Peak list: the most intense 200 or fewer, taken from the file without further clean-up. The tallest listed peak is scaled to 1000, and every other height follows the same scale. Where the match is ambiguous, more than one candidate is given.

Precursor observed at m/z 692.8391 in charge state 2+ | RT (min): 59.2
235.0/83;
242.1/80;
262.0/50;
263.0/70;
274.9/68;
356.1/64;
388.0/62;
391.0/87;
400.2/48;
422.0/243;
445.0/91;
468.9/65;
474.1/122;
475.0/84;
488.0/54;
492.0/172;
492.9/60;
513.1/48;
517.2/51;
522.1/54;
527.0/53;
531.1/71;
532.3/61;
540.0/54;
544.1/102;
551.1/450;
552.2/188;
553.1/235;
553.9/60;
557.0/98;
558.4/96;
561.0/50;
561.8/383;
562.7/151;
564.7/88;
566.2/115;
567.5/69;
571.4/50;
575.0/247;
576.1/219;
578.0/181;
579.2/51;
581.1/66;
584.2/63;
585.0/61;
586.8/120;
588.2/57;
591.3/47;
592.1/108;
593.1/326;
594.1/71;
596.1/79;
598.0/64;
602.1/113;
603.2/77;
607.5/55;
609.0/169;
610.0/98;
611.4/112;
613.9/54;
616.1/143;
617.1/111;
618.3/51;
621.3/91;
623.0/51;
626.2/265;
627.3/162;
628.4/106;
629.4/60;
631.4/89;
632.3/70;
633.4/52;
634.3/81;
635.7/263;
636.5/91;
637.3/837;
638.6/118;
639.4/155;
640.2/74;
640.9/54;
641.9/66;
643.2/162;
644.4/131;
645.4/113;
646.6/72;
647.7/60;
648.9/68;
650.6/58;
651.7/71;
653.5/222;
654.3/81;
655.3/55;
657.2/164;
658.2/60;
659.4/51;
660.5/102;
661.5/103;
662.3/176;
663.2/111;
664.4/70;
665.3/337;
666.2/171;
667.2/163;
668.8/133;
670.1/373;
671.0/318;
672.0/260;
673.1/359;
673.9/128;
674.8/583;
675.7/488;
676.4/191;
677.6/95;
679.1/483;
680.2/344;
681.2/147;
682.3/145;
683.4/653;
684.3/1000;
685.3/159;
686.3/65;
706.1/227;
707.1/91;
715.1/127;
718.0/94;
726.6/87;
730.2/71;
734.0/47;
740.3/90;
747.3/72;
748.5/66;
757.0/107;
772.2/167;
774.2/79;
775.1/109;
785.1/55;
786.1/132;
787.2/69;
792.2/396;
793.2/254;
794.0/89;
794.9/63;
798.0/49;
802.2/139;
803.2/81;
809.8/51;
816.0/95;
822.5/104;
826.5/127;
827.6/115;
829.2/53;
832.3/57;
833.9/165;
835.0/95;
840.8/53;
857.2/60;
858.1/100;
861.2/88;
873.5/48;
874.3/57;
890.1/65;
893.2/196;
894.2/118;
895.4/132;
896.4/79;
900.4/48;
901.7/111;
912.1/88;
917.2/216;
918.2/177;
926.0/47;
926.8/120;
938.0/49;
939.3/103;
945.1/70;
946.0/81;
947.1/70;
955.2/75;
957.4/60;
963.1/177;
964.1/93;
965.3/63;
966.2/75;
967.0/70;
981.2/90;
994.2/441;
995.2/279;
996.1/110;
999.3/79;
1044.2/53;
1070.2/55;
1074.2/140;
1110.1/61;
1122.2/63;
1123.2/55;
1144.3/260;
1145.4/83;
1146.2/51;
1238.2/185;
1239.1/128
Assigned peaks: 274.9 [y2 +QK], 422.0 [y3 +F], 551.1 [y4 +E], 679.1 [y5 +Q], 792.2 [y6 +L], 893.2 [y7 +T], 994.2 [y8 +T], 561.8 [y9 2+ +Q], 263.0 [b2 +DF], 391.0 [b3 +Q], 492.0 [b4 +T], 593.1 [b5 +T], 706.1 [b6 +L], 963.1 [b8 +QE], 774.2 [y6-H2O], 575.0 [b5-H2O], 235.0 [a2], 683.4 [prec-H2O 2+], 492.9 [b4 isotope], 552.2 [y4 isotope], 594.1 [b5 isotope], 707.1 [b6 isotope], 793.2 [y6 isotope], 894.2 [y7 isotope], 964.1 [b8 isotope], 995.2 [y8 isotope]
Potential peptides:
* DFQTTLQEFQK, 0.99
Calculated monoisotopic mass: 1383.6670 Da
Observed mass: 1383.664 Da
Stretches of unproven order: D1-F2, Q10-K11

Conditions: The peptides result from digestion with trypsin. Tandem mass spectra were obtained by CID. Fragment masses are of low resolution, good to about 0.5 m/z.